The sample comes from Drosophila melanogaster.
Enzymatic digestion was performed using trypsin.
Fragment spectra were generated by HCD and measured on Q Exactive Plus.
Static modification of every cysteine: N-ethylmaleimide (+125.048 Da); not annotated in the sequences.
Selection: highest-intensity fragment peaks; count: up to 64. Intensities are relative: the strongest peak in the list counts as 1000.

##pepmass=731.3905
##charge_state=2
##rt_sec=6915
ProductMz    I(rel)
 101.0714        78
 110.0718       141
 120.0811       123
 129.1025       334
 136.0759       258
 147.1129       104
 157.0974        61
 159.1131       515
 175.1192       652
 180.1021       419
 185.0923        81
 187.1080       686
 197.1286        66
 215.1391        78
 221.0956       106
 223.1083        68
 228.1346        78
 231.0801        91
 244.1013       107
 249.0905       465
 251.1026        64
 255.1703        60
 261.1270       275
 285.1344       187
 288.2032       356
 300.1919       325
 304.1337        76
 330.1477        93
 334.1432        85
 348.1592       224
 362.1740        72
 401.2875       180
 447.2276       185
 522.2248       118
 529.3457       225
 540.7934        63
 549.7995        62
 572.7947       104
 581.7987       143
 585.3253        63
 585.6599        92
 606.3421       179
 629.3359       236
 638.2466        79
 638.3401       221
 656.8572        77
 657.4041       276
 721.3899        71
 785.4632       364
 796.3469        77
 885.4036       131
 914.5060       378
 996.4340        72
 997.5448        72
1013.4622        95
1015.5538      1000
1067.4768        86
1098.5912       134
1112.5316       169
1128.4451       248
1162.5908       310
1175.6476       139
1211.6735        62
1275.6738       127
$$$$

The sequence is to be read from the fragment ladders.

The precursor, m/z 731.3905 with charge state 2+, has neutral mass 1460.766 Da.

y ladder, starting at 19.018 for water plus a proton, read from the C-terminus:
y1 175.1192: +156.1014 = R
y2 288.2032: +113.0840 = L/I
y3 401.2875: +113.0843 = L/I
y4 529.3457: +128.0582 = Q
y5 657.4041: +128.0584 = Q
y6 785.4632: +128.0591 = Q
y7 914.5060: +129.0428 = E
y8 1015.5538: +101.0478 = T
y9 1162.5908: +147.0370 = M(+15.99)
y10 1275.6738: +113.0830 = L/I
MH+ - last y ion: 186.10 = a gap that could be S + V

In the b series, reading runs from the N-terminus and begins at a proton (1.007):
b2 187.1080: +186.1007 = a gap that could be S + V
b3 300.1919: +113.0839 = L/I
b4 447.2276: +147.0357 = M(+15.99)

Reading, N- to C-terminus: {186.1007}LM[Oxidation]TEQQQLLR (unresolved stretches are given as masses). L = Leu or Ile.

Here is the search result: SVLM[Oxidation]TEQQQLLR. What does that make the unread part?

Gap 186.1007 -> SV (186.100)
Its calculated mass is 1460.766 Da, and the precursor gives 1460.766.

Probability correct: 0.99
Labelled peaks: 1015.5538 y8, 187.1080 b2, 175.1192 y1, 159.1131 a2, 249.0905 int(M[Oxidation]T), 914.5060 y7, 785.4632 y6, 288.2032 y2, 300.1919 b3, 1162.5908 y9, 657.4041 y5, 261.1270 int(LM[Oxidation]), 629.3359 y10-H2O++, 529.3457 y4, 638.3401 y10++, 447.2276 b4, 401.2875 y3, 606.3421 y10-CH4SO++, 581.7987 y9++, 1098.5912 y9-CH4SO, 1275.6738 y10, 221.0956 int(M[Oxidation]T-CO), 572.7947 y9-H2O++, 231.0801 int(M[Oxidation]T-H2O), 101.0714 imm. Q, 362.1740 int(LM[Oxidation]T), 997.5448 y8-H2O, 549.7995 y9-CH4SO++, 1211.6735 y10-CH4SO